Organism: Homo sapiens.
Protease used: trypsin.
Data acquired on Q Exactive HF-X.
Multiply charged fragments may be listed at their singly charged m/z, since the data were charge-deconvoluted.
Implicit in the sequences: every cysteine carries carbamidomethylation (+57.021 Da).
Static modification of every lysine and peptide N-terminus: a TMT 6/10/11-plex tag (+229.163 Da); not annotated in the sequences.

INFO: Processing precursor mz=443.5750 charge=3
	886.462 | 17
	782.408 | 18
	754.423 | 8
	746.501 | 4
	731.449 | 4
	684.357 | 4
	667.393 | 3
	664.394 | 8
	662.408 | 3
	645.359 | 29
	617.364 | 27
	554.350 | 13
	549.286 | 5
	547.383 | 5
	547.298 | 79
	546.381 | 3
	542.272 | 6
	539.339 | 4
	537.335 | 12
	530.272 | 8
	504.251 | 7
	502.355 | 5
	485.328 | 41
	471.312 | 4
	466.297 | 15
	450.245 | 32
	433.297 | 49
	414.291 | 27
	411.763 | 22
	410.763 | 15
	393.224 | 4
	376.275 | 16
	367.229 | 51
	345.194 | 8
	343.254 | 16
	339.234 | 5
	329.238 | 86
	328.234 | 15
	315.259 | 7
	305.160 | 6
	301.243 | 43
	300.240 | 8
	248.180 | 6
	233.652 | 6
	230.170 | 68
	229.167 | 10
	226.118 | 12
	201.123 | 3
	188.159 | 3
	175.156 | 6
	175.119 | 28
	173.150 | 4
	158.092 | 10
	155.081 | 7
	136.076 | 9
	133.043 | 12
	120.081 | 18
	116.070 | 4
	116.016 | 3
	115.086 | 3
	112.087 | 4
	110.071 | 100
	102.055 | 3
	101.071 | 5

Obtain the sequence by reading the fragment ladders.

The uncharged mass of the precursor at m/z 443.5750 (3+) is 1327.703 Da.

The y series is read from the C-terminus and starts from water plus a proton (19.018):
y1 175.119: +156.101 = R
y3 393.224: +218.105 = a gap that could be A + F
y4 450.245: +57.021 = G
y5 547.298: +97.053 = P
y6 684.357: +137.059 = H
Last y ion to whole peptide (MH+): 644.35 = residues left unassigned

Stepping through the b ions from the N-terminus, beginning from a proton (1.007):
b1 343.254: +342.247 = L/I with the terminal +229.16
b2 414.291: +71.037 = A
b3 485.328: +71.037 = A
b4 645.359: +160.031 = C(+57.02)

So far the sequence reads LAACHPG[218.105]R, with masses in place of the unread parts. L stands for leucine or isoleucine, which have the same mass.

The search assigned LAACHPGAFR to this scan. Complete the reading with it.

218.105 = AF (calculated 218.106)
The whole peptide comes to 1327.702 Da, against 1327.703 measured.

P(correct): 99%
Peak annotations: imm. H (110.071), imm. R-NH3 (112.087), imm. F (120.081), imm. C(cam) (133.043), y1-NH3 (158.092), y1 (175.119), PGA internal (226.118), intact tag (230.170), y2-NH3 (305.160), a1 (315.259), b1 (343.254), y3 (393.224), b2 (414.291), y4 (450.245), b3 (485.328), y5-NH3 (530.272), y5 (547.298), a4 (617.364), b4 (645.359), y6 (684.357)